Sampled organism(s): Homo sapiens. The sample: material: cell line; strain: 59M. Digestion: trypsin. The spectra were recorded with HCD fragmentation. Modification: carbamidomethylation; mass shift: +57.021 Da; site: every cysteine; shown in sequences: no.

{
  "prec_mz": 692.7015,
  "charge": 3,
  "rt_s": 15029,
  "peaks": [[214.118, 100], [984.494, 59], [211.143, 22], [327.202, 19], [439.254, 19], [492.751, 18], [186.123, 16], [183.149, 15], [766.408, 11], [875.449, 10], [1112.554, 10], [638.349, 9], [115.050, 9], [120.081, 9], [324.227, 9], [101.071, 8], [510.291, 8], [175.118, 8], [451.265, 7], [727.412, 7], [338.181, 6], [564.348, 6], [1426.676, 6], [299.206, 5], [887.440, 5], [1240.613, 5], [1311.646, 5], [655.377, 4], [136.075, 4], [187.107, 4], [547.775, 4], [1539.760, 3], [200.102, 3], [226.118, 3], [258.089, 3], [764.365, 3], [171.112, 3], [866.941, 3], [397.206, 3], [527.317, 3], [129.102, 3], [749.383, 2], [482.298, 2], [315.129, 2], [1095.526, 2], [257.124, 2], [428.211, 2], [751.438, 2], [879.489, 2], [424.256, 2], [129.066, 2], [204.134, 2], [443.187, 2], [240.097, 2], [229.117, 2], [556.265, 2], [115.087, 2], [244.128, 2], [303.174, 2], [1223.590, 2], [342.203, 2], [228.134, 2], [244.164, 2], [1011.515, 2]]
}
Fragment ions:
175.118: y1
338.181: y2
451.265: y3
564.348: y4
727.412: y5
887.440: y6
984.494: y7
492.751: y7^2
1112.554: y8
1240.613: y9
1311.646: y10
1426.676: y11
1539.760: y12
875.449: y14^2
115.050: b1
214.118: b2
327.202: b3
424.256: b4
1095.526: y8-NH3
1223.590: y9-NH3
866.941: y14-NH3^2
186.123: a2
299.206: a3
183.149: internal-LP-CO
200.102: internal-AQ
211.143: internal-LP
226.118: internal-QP
229.117: internal-LD
257.124: internal-QQ
258.089: internal-PC
315.129: internal-DAQ
324.227: internal-LPL
342.203: internal-LLD
428.211: internal-LDAQ
439.254: internal-PLLD
443.187: internal-DAQQ
510.291: internal-PLLDA
638.349: internal-PLLDAQ
101.071: immonium Q
136.075: immonium Y
Best hit: [Carbamyl]-AVLPLLDAQQPCYLLYR, probability 99%
PTMs: carbamylation on the N-terminus | Mass error: -2.3 ppm | Share of listed intensity explained: 85% | Measured neutral mass: 2075.083 Da | Order not fixed by the main ion series: none